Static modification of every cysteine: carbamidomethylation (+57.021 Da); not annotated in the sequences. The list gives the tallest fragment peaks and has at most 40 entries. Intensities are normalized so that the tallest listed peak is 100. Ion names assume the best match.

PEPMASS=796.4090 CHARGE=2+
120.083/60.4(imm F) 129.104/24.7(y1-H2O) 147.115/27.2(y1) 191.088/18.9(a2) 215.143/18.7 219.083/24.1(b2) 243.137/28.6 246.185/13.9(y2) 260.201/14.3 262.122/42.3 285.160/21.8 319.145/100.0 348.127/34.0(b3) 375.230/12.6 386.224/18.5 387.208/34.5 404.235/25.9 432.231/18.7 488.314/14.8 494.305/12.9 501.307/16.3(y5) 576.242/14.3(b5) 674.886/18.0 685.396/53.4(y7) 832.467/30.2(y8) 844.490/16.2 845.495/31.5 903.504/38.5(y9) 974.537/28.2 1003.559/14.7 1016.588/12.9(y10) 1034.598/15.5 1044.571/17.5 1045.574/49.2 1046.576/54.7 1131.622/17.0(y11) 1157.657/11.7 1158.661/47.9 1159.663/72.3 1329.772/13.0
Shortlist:
#1 SMELDIAFPSPTGVK - 0.90
Molecular formula: C71H114N16O23S
Calculated monoisotopic mass: 1590.7963 Da
Intensity explained: 34%
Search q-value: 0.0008
Source protein: ATP-dependent DNA helicase (pcrA, A0A2X0S2N2)
Location: 710-724
Measured neutral mass: 1590.803 Da
Order not shown by the fragments: S1-M2, P9-S10, P11-G13

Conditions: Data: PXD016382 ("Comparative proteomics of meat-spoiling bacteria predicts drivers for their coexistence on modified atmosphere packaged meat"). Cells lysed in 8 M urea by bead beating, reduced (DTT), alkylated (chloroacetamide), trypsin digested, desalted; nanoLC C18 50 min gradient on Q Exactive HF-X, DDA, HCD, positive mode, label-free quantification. Recorded for this sample: material: bacterial cells; medium: meat simulation medium; time: exponential growth phase. Proteolytic enzyme: trypsin. Mass spectrometer Q Exactive HF-X, fragmentation HCD.